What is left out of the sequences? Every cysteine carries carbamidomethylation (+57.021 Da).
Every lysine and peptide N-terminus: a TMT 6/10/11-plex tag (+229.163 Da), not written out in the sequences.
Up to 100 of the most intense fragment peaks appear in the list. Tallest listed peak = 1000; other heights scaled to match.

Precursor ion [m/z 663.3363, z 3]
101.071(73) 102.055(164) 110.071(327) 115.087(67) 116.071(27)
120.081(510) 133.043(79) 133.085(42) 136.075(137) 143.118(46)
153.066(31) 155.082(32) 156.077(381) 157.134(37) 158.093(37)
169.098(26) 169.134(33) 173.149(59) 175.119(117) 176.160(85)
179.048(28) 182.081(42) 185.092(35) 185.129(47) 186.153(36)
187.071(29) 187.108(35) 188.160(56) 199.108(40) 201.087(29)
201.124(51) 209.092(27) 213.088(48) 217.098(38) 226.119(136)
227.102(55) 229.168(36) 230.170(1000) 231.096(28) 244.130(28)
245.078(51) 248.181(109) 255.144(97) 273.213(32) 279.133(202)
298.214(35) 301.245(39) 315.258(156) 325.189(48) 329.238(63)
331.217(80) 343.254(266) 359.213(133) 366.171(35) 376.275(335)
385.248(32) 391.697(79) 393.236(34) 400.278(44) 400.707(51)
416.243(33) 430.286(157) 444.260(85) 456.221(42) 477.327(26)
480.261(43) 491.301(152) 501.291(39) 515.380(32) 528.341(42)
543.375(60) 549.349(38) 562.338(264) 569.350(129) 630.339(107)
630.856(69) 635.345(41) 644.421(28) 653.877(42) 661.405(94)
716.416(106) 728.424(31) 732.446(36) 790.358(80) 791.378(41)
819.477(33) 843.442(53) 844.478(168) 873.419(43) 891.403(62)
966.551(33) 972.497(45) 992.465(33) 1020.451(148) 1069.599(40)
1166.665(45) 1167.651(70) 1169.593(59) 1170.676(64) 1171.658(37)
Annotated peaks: 376.275 is y1 | 491.301 is y2 | 562.338 is y3 | 661.405 is y4 | 732.446 is y5 | 819.477 is y6 | 966.551 is y7 | 329.238 is b1 | 444.260 is b2 | 501.291 is b3 | 630.339 is b4 | 790.358 is b5 | 891.403 is b6 | 1020.451 is b7 | 301.245 is a1 | 102.055 is imm E | 120.081 is imm F | 133.043 is imm C(cam) | 230.170 is tag ion
Peptide: VN[Deamidated]GECTEFSAVADK as its M+2 isotope, probability 75%
Measured neutral mass: 1986.987 Da (M+2 peak)

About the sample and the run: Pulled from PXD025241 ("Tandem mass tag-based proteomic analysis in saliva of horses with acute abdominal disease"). Organism of origin: Equus caballus. Sample details: material: saliva; mixed conditions: acute abdominal disease and healthy horses with pooled internal standard. Peptides were produced with trypsin as the protease. What were the spectra measured on? Q Exactive Plus.